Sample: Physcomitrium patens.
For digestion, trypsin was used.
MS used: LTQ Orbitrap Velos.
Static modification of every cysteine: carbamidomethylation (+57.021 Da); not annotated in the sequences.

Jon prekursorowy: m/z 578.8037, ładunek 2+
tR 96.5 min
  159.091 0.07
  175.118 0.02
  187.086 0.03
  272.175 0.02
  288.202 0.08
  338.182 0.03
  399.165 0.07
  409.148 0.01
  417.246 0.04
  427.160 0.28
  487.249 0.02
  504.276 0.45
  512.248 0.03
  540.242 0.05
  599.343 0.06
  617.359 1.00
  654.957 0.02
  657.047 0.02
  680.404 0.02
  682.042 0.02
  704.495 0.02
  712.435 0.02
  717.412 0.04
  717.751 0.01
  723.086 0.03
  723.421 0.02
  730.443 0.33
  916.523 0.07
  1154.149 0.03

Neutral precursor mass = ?
1155.593 Da, i.e. (m/z − 1.00728) × 2.

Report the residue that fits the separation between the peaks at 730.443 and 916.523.
The peaks are 186.080 apart, matching tryptophan (W) with residue mass 186.079.

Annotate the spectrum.
175.118 y1 +R; 288.202 y2 +L; 417.246 y3 +E; 504.276 y4 +S; 617.359 y5 +L; 730.443 y6 +L; 916.523 y7 +W; 427.160 b3 +[Gln->pyro-Glu]-QEW; 540.242 b4 +L; 487.249 y4-17; 599.343 y5-18; 712.435 y6-18; 409.148 b3-18; 399.165 a3; 512.248 a4; 159.091 Imm-W

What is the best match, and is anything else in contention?
[Gln->pyro-Glu]-QEWLLSELR
Certainty: 0.95
Also possible: none close

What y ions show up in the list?
y1, y2, y3, y4, y5, y6 and y7.

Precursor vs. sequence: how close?
Against the calculated m/z of 578.8035, the error is +0.4 ppm.

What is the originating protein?
phosphoenolpyruvate carboxylase (LOC112286857, A0A2K1K2T8), residues 483 to 491 (shared; other genes: 3).

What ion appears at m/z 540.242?
m/z 540.242 represents b4, namely the first 4 residues (QEWL), charge 1+.